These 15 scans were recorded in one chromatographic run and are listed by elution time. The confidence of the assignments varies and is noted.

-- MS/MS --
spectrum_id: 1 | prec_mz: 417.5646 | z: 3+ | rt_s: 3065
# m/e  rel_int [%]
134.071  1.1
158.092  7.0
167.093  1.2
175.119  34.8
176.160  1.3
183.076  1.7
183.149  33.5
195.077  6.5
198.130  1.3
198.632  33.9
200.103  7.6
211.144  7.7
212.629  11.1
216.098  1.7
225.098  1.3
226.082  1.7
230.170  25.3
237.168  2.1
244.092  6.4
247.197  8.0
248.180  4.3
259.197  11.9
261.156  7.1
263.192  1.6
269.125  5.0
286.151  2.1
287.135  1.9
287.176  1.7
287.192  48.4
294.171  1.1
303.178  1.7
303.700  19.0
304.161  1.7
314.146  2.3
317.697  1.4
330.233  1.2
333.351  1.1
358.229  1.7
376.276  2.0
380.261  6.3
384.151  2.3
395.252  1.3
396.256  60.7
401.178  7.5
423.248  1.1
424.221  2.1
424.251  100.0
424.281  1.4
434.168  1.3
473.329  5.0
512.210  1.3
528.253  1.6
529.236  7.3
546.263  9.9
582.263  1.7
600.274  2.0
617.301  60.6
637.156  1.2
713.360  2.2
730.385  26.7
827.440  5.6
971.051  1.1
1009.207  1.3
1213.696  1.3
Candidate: (+229.16)-GHPLAQNER
Probability correct: 99%
Ions assigned:
- 158.092: y1-NH3
- 175.119: y1
- 183.149: internal-PL-CO
- 200.103: internal-AQ
- 211.144: internal-PL
- 212.629: b2 2+
- 216.098: internal-NE-CO
- 226.082: internal-NE-H2O
- 230.170: intact tag
- 244.092: internal-NE
- 259.197: a1
- 261.156: b3 2+
- 286.151: y2-H2O
- 287.135: y2-NH3
- 287.192: b1
- 304.161: y2
- 314.146: internal-AQN
- 317.697: b4 2+
- 396.256: a2
- 401.178: y3-NH3
- 424.251: b2
- 528.253: y4-H2O
- 529.236: y4-NH3
- 546.263: y4
- 600.274: y5-NH3
- 617.301: y5
- 713.360: y6-NH3
- 730.385: y6
- 827.440: y7

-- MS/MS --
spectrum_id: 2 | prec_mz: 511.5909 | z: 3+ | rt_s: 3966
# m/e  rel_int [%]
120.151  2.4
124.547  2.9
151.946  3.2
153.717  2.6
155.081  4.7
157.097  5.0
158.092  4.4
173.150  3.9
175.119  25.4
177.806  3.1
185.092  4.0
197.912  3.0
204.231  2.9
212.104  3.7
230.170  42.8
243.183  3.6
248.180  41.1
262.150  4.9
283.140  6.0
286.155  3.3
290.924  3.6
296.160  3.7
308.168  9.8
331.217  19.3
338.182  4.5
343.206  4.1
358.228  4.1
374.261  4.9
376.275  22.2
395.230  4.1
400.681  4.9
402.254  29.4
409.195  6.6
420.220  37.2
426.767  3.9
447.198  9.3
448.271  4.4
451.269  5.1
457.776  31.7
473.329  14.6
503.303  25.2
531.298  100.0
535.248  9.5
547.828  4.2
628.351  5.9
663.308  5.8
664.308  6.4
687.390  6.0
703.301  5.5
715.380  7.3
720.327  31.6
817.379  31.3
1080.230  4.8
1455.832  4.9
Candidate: (+229.16)-TAEPSPGQDGTSR as its M+1 isotope
Probability correct: 99%
Ions assigned:
- 155.081: internal-PG
- 157.097: internal-PS-CO
- 158.092: y1-NH3
- 175.119: y1
- 185.092: internal-PS
- 230.170: intact tag
- 262.150: y2
- 283.140: internal-PGQ
- 331.217: b1
- 374.261: a2
- 400.681: y8-NH3 2+
- 402.254: b2
- 409.195: y8 2+
- 420.220: y4
- 503.303: a3
- 531.298: b3
- 535.248: y5
- 628.351: b4
- 663.308: y6
- 664.308: y6 13C
- 687.390: a5
- 703.301: y7-NH3
- 715.380: b5
- 720.327: y7
- 817.379: y8

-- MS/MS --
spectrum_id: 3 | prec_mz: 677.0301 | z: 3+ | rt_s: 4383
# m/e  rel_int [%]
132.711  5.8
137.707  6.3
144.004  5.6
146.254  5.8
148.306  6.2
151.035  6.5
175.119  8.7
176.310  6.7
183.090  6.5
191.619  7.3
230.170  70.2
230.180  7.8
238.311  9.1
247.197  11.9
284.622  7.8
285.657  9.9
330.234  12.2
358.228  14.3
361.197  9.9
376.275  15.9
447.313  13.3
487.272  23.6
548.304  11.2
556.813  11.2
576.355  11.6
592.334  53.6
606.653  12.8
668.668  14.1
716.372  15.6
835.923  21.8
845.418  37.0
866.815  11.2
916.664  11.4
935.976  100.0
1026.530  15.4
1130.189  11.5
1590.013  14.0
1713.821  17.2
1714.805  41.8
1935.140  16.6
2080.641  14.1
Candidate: (+229.16)-QETQEAPGPREEAK(+229.16) as its M+1 isotope
Probability correct: 99%
Ions assigned:
- 230.170: intact tag
- 330.234: a1
- 358.228: b1
- 376.275: y1
- 447.313: y2
- 487.272: b2
- 548.304: y8-NH3 2+
- 556.813: y8 2+
- 576.355: y3
- 592.334: y9 2+
- 716.372: b4
- 835.923: y13 2+
- 845.418: b5

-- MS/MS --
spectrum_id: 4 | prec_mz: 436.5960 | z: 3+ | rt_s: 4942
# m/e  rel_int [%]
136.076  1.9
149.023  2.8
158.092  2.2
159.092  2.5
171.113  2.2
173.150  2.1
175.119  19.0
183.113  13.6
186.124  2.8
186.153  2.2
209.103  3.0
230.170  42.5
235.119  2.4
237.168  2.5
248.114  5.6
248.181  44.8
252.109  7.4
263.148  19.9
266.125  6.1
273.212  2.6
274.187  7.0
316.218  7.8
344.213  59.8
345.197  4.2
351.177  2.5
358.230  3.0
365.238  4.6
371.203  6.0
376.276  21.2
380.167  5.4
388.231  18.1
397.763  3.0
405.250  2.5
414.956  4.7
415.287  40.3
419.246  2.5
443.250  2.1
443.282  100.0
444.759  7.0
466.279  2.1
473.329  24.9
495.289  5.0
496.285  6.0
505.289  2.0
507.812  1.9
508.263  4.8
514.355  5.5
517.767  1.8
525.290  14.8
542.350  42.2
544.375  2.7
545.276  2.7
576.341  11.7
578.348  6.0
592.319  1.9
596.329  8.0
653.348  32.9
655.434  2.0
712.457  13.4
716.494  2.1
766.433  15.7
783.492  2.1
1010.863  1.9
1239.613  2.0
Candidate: (+229.16)-NVVLGAHNVR
Probability correct: 99%
Ions assigned:
- 158.092: y1-NH3
- 171.113: internal-LG
- 175.119: y1
- 209.103: internal-AH
- 230.170: intact tag
- 252.109: internal-HN
- 263.148: y4 2+
- 266.125: internal-GAH
- 274.187: y2
- 316.218: a1
- 344.213: b1
- 351.177: internal-HNV
- 371.203: y3-NH3
- 380.167: internal-GAHN
- 388.231: y3
- 415.287: a2
- 443.282: b2
- 508.263: y4-NH3
- 514.355: a3
- 525.290: y4
- 542.350: b3
- 596.329: y5
- 653.348: y6
- 655.434: b4
- 712.457: b5
- 766.433: y7
- 783.492: b6

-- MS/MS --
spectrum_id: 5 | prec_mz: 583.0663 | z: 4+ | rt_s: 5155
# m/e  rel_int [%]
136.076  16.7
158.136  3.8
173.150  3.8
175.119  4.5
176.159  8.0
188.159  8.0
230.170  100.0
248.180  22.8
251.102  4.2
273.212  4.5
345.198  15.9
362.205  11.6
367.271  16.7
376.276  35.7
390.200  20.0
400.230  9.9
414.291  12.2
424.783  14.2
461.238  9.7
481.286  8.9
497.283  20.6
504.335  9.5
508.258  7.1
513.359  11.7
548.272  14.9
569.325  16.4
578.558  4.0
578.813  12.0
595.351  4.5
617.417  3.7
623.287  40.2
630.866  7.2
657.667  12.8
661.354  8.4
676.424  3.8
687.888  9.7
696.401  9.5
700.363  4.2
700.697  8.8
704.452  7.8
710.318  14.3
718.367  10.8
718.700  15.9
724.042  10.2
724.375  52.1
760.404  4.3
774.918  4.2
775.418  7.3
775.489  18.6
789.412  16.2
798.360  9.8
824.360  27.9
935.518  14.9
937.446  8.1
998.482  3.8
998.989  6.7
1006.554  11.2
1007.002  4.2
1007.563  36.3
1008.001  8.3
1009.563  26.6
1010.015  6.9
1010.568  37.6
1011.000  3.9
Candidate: (+229.16)-DYDSNLNASRDDK(+229.16)K(+229.16) as its M+1 isotope
Probability correct: 99%
Ions assigned:
- 136.076: imm(Y)
- 230.170: intact tag
- 345.198: b1
- 367.271: y2 2+
- 376.276: y1
- 424.783: y3 2+
- 508.258: b2
- 569.325: y11 3+
- 578.558: p-NH3 4+
- 578.813: p-NH3 4+ 13C
- 595.351: y6-NH3 2+
- 623.287: b3
- 630.866: y7-NH3 2+
- 687.888: y8-NH3 2+
- 696.401: y8 2+
- 710.318: b4
- 798.360: b12 2+
- 824.360: b5
- 937.446: b6

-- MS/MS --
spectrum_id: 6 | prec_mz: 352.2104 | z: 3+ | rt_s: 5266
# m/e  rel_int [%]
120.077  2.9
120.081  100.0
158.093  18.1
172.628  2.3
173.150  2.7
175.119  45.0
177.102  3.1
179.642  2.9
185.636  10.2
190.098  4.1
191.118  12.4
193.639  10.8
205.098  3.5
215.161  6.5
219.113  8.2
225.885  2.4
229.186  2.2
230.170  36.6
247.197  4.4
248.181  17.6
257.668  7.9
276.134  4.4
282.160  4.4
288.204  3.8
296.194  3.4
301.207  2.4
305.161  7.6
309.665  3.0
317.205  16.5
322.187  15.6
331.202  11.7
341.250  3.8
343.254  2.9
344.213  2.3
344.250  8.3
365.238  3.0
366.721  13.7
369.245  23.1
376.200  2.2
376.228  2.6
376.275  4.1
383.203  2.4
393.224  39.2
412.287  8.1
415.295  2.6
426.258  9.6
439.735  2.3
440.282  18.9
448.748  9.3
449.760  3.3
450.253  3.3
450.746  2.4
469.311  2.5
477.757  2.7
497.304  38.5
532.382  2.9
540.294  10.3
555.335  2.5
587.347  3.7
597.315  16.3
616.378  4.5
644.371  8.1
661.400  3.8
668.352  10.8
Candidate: (+229.16)-RAGFAFR as its M+1 isotope
Probability correct: 99%
Ions assigned:
- 120.081: imm(F)
- 158.093: y1-NH3
- 175.119: y1
- 177.102: internal-GF-CO
- 191.118: internal-FA-CO
- 193.639: b1 2+
- 205.098: internal-GF
- 219.113: internal-FA
- 230.170: intact tag
- 257.668: b3 2+
- 276.134: internal-AGF
- 305.161: y2-NH3
- 322.187: y2
- 331.202: b4 2+
- 366.721: b5 2+
- 376.200: y3-NH3
- 393.224: y3
- 440.282: b2-NH3
- 497.304: b3-NH3
- 540.294: y4
- 597.315: y5
- 644.371: b4-NH3
- 661.400: b4
- 668.352: y6

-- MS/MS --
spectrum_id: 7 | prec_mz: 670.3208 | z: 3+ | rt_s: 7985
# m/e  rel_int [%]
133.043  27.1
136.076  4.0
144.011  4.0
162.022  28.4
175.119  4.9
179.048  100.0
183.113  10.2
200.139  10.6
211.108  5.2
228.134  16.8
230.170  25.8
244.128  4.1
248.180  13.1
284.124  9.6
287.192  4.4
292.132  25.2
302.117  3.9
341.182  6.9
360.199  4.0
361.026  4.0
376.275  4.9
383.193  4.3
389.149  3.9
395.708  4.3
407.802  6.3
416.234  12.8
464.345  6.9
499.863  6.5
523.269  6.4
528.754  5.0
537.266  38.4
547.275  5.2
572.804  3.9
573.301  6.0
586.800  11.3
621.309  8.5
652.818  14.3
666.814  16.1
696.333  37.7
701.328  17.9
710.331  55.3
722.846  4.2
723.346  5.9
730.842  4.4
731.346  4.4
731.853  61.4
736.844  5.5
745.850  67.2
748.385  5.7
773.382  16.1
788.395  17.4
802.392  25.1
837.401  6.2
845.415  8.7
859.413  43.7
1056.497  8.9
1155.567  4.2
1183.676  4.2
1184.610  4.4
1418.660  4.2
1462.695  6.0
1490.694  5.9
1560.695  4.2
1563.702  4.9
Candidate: (+229.16)-GEMSRPGEVC(+57.02)SALNLC(+57.02)
Probability correct: 99%
Ions assigned:
- 133.043: imm(C(cam))
- 179.048: y1
- 200.139: internal-LN-CO
- 228.134: internal-LN
- 230.170: intact tag
- 284.124: internal-PGE
- 287.192: b1
- 292.132: y2
- 383.193: internal-PGEV
- 389.149: y3-NH3
- 395.708: b5 2+
- 416.234: b2
- 528.754: b8-NH3 2+
- 537.266: b8 2+
- 547.275: b3
- 586.800: b9 2+
- 666.814: b10 2+
- 701.328: b11-H2O 2+
- 710.331: b11 2+
- 736.844: b12-H2O 2+
- 745.850: b12 2+
- 773.382: b5-NH3
- 802.392: b13 2+
- 859.413: b14 2+
- 1056.497: b8-NH3
- 1155.567: b9-NH3
- 1462.695: a12
- 1490.694: b12

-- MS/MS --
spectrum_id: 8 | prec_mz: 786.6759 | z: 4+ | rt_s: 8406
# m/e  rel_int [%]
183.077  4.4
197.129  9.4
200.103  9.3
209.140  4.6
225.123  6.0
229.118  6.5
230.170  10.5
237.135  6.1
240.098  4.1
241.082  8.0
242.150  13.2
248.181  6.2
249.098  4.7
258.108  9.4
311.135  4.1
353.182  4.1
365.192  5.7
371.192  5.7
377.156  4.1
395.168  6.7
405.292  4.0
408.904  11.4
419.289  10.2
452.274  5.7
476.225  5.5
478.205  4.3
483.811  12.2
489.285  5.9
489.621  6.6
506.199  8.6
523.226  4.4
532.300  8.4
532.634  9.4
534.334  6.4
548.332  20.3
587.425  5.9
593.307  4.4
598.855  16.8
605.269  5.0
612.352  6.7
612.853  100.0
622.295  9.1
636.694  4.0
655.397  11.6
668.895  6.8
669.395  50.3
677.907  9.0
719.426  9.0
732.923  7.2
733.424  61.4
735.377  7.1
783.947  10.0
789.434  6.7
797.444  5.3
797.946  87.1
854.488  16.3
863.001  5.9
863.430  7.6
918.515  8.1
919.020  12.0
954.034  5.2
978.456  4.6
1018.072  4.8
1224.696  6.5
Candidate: (+229.16)-K(+229.16)LHEEEIQELQAQIQEQHVQID
Probability correct: 99%
Ions assigned:
- 200.103: internal-QA
- 209.140: internal-HV-CO
- 229.118: y2-H2O
- 230.170: intact tag
- 237.135: internal-HV
- 240.098: internal-QE-H2O
- 242.150: internal-IQ
- 258.108: internal-QE
- 353.182: internal-EIQ-H2O
- 365.192: internal-QHV
- 371.192: internal-EIQ
- 377.156: internal-EQH-H2O
- 395.168: internal-EQH
- 408.904: b6 3+
- 419.289: b3 2+
- 483.811: b4 2+
- 489.285: b8 3+
- 489.621: b8 3+ 13C
- 523.226: internal-QEQH
- 532.300: b9 3+
- 532.634: b9 3+ 13C
- 548.332: b5 2+
- 587.425: b1
- 593.307: y5-H2O
- 612.853: b6 2+
- 669.395: b7 2+
- 733.424: b8 2+
- 789.434: b9-NH3 2+
- 797.946: b9 2+
- 854.488: b10 2+
- 918.515: b11 2+
- 919.020: b11 2+ 13C
- 954.034: b12 2+
- 978.456: y8-H2O
- 1018.072: b13 2+
- 1224.696: b6

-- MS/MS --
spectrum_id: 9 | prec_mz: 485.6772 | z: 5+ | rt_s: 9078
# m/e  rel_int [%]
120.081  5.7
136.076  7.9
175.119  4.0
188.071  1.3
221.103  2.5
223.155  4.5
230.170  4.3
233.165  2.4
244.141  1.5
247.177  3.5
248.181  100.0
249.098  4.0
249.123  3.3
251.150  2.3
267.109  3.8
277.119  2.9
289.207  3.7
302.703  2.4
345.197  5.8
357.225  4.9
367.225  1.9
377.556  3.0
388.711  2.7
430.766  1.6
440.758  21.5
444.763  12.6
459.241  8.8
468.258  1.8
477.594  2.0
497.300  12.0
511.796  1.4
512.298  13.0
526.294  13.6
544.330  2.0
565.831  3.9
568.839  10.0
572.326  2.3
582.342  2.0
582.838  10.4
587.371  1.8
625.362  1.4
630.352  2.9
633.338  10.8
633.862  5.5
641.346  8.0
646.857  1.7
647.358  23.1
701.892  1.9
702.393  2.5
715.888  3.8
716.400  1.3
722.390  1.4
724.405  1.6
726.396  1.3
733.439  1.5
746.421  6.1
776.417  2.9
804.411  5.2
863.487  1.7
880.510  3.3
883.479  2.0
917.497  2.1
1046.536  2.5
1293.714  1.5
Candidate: (+229.16)-DGK(+229.16)ELEETAARM(+15.99)EIK(+229.16) as its M+1 isotope
Probability correct: 30%
Ions assigned:
- 230.170: intact tag
- 345.197: b1
- 444.763: b4 2+
- 565.831: b6 2+
- 582.838: y8 2+
- 630.352: b7 2+
- 647.358: y9 2+
- 716.400: b9 2+
- 1293.714: y9

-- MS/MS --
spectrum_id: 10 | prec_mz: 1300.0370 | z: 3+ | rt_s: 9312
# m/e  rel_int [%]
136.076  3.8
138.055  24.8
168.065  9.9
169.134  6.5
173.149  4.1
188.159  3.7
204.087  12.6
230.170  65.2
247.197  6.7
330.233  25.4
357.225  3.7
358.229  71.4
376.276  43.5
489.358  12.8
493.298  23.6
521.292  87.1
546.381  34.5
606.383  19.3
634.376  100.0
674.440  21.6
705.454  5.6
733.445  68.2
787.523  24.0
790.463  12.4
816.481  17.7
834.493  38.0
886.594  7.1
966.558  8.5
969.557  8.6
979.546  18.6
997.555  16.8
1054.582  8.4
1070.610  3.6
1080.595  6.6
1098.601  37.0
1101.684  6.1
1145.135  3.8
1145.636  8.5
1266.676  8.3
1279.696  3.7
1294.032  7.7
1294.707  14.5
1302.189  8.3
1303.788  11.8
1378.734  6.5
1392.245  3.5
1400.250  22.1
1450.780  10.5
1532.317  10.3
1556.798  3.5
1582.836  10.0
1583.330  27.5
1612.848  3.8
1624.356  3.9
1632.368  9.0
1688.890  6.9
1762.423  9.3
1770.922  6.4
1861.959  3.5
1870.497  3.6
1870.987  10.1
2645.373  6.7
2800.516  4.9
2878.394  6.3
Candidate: (+229.16)-QYLVTYTPVAGGETQEVTVRGDTTNTVLQGLK(+229.16) as its M+1 isotope
Probability correct: 98%
Ions assigned:
- 136.076: imm(Y)
- 230.170: intact tag
- 330.233: a1
- 357.225: internal-TVR
- 358.229: b1
- 376.276: y1
- 489.358: y2
- 493.298: a2
- 521.292: b2
- 546.381: y3
- 606.383: a3
- 634.376: b3
- 674.440: y4
- 705.454: a4
- 733.445: b4
- 787.523: y5
- 834.493: b5
- 886.594: y6
- 969.557: a6
- 979.546: b6-H2O
- 997.555: b6
- 1070.610: a7
- 1080.595: b7-H2O
- 1098.601: b7
- 1101.684: y8
- 1145.135: y19 2+
- 1145.636: y19 2+ 13C
- 1266.676: y22 2+
- 1294.032: p-NH3 3+
- 1302.189: y23 2+
- 1303.788: y10
- 1400.250: y25 2+
- 1450.780: y26 2+
- 1532.317: y27 2+
- 1582.836: y28 2+
- 1583.330: y28 2+ 13C
- 1632.368: y29 2+

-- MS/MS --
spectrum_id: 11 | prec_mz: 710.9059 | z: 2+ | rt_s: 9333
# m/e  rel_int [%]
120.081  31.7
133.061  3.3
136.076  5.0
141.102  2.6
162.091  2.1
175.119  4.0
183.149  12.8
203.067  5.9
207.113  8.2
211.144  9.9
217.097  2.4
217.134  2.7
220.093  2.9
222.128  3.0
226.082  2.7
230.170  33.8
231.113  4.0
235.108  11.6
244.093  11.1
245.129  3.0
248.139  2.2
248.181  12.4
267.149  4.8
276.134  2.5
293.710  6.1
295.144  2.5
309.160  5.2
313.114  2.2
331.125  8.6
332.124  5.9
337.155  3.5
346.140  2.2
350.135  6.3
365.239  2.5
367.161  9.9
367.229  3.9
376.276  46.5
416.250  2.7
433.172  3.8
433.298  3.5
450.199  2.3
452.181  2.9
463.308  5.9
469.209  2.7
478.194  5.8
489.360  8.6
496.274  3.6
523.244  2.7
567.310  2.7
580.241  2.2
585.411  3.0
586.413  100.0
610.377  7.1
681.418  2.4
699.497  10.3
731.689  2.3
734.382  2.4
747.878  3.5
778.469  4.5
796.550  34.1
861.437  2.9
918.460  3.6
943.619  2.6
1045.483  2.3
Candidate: FSDQFPLPLK(+229.16)
Probability correct: 99%
Ions assigned:
- 120.081: imm(F)
- 183.149: internal-PL-CO
- 203.067: internal-SD
- 207.113: a2
- 211.144: internal-PL
- 217.097: b2-H2O
- 217.134: internal-FP-CO
- 230.170: intact tag
- 235.108: b2
- 244.093: internal-DQ
- 245.129: internal-FP
- 248.139: internal-QF-CO
- 276.134: internal-QF
- 313.114: internal-SDQ-H2O
- 331.125: internal-SDQ
- 332.124: b3-H2O
- 350.135: b3
- 376.276: y1
- 450.199: a4
- 478.194: b4
- 489.360: y2
- 586.413: y3
- 699.497: y4
- 796.550: y5
- 943.619: y6

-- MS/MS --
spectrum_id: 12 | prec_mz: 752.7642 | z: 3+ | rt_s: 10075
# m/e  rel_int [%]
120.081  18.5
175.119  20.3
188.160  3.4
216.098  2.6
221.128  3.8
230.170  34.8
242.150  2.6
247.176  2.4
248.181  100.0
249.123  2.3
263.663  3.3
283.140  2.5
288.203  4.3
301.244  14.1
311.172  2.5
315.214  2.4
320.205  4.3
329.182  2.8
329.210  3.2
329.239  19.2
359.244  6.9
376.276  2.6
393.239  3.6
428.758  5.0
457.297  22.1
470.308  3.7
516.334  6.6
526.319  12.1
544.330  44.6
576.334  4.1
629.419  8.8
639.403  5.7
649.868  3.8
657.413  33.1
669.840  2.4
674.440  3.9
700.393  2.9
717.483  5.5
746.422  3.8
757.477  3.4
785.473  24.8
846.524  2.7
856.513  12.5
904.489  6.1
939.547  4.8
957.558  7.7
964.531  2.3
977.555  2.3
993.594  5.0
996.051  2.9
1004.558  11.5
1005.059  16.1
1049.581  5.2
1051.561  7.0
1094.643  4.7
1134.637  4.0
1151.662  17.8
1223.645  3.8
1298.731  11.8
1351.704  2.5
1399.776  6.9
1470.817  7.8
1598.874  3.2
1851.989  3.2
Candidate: (+229.16)-LAEDVVTFQTLPPQRRR as its M+1 isotope
Probability correct: 30%
Ions assigned:
- 120.081: imm(F)
- 175.119: y1
- 230.170: intact tag
- 576.334: y9 2+
- 649.868: y10 2+
- 700.393: y11 2+
- 746.422: p-H2O 3+
- 1134.637: y9-NH3
- 1151.662: y9
- 1298.731: y10
- 1399.776: y11

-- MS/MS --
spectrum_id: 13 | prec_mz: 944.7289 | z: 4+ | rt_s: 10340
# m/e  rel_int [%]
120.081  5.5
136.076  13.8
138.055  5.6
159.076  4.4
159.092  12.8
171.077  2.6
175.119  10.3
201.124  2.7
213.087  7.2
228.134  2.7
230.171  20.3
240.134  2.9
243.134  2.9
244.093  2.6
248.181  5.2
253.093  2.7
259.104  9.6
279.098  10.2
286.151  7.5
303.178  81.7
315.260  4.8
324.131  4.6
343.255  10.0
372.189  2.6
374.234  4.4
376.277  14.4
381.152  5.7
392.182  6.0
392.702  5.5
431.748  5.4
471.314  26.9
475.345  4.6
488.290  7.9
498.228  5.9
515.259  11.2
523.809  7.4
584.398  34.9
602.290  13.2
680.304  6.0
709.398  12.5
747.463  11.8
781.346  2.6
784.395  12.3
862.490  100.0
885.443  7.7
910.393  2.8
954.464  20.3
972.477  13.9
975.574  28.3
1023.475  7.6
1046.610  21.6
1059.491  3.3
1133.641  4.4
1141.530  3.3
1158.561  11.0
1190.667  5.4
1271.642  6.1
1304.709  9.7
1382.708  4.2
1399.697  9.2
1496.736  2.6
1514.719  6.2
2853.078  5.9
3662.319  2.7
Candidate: (+229.16)-LQLYDLASGNLLETIDAHDGALWSM(+15.99)SLSPDQR as its M+1 isotope
Probability correct: 80%
Alternatives: (+229.16)-LQLYDLASGNLLETIDAHDGALW(+15.99)SMSLSPDQR as its M+1 isotope (10%)
Ions assigned (best match):
- 136.076: imm(Y)
- 159.076: internal-AS
- 159.092: imm(W)
- 175.119: y1
- 201.124: internal-SL
- 213.087: internal-PD
- 228.134: internal-NL
- 230.171: intact tag
- 243.134: internal-LE
- 244.093: internal-DQ
- 253.093: internal-HD
- 259.104: internal-SGN
- 279.098: internal-YD
- 286.151: y2-NH3
- 303.178: y2
- 315.260: a1
- 324.131: internal-DAH
- 343.255: b1
- 372.189: internal-SGNL
- 381.152: internal-AHDG
- 392.182: internal-LYD
- 392.702: y7-H2O 2+
- 471.314: b2
- 498.228: y4-NH3
- 515.259: y4
- 584.398: b3
- 602.290: y5
- 747.463: b4
- 781.346: y14-NH3 2+
- 784.395: y7-H2O
- 862.490: b5
- 885.443: y8-CH4SO
- 972.477: y9-CH4SO
- 975.574: b6
- 1046.610: b7
- 1133.641: b8
- 1158.561: y10-CH4SO
- 1190.667: b9
- 1271.642: y11-CH4SO
- 1304.709: b10
- 1399.697: y13-CH4SO
- 1514.719: y28 2+

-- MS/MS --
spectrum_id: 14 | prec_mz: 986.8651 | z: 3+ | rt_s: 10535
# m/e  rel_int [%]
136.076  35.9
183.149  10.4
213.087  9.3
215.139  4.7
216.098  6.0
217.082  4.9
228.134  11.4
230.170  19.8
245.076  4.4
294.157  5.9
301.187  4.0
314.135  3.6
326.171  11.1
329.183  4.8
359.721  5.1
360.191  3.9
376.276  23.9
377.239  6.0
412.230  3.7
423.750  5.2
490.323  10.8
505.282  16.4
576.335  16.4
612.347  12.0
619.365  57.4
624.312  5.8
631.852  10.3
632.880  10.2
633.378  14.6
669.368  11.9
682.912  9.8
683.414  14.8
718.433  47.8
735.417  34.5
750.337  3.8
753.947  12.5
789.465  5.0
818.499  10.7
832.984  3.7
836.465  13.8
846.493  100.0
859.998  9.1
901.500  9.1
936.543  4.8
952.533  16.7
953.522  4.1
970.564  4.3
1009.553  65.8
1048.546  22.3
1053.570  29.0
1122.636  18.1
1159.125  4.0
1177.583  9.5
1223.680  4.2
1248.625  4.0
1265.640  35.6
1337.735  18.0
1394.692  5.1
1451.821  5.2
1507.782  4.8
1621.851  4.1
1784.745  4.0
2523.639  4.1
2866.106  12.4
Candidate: (+229.16)-FLEVQYLTGGLIEPDTPGRVPLDEA
Probability correct: 90%
Ions assigned:
- 136.076: imm(Y)
- 213.087: internal-PD
- 215.139: internal-LT
- 216.098: internal-TGG
- 217.082: internal-DT
- 228.134: internal-VQ
- 230.170: intact tag
- 245.076: internal-DE
- 314.135: internal-PDT
- 326.171: internal-PLD
- 329.183: internal-LTGG
- 377.239: b1
- 412.230: internal-TPGR
- 490.323: b2
- 619.365: b3
- 624.312: internal-PDTPGR
- 718.433: b4
- 818.499: a5
- 846.493: b5
- 1009.553: b6
- 1048.546: y20-NH3 2+
- 1122.636: b7
- 1223.680: b8
- 1248.625: y12-H2O
- 1337.735: b10
- 1621.851: y15

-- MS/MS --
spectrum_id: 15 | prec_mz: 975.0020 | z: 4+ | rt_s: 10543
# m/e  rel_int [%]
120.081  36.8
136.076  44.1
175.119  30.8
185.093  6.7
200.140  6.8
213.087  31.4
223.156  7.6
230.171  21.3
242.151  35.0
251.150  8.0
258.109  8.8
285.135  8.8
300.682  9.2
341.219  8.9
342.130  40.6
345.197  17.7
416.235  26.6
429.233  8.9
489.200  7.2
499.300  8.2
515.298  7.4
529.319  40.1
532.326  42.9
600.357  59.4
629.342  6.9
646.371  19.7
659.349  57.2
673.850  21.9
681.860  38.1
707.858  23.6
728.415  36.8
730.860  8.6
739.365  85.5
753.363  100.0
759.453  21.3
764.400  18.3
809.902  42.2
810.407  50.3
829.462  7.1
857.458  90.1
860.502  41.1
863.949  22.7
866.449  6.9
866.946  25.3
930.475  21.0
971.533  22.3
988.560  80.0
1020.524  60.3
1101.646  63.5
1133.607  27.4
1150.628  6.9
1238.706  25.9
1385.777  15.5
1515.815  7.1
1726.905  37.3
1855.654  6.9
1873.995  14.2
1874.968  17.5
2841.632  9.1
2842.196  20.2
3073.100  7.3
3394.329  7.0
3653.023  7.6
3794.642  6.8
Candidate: (+229.16)-DALAQEYLM(+15.99)EC(+57.02)IIQVFPDEFHLQTLNPFLR as its M+1 isotope
Probability correct: 90%
Ions assigned:
- 120.081: imm(F)
- 136.076: imm(Y)
- 175.119: y1
- 185.093: internal-PD-CO
- 213.087: internal-PD
- 223.156: internal-HL-CO
- 230.171: intact tag
- 242.151: internal-IQ
- 251.150: internal-HL
- 258.109: internal-QE
- 285.135: internal-FH
- 341.219: internal-IQV
- 342.130: internal-PDE
- 345.197: b1
- 416.235: b2
- 489.200: internal-FPDE
- 515.298: y4-NH3
- 529.319: b3
- 532.326: y4
- 600.357: b4
- 629.342: y5-NH3
- 646.371: y5
- 728.415: b5
- 759.453: y6
- 829.462: a6
- 857.458: b6
- 860.502: y7
- 863.949: y14 2+
- 971.533: y8-NH3
- 988.560: y8
- 1020.524: b7
- 1101.646: y9
- 1133.607: b8
- 1238.706: y10
- 1385.777: y11
- 1726.905: y14

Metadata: This one is from Homo sapiens. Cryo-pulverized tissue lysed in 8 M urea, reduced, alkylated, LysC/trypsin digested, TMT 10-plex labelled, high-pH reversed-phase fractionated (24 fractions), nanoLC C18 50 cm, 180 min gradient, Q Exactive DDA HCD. Digest: trypsin. For these measurements the instrument was Q Exactive and fragmentation was done by HCD.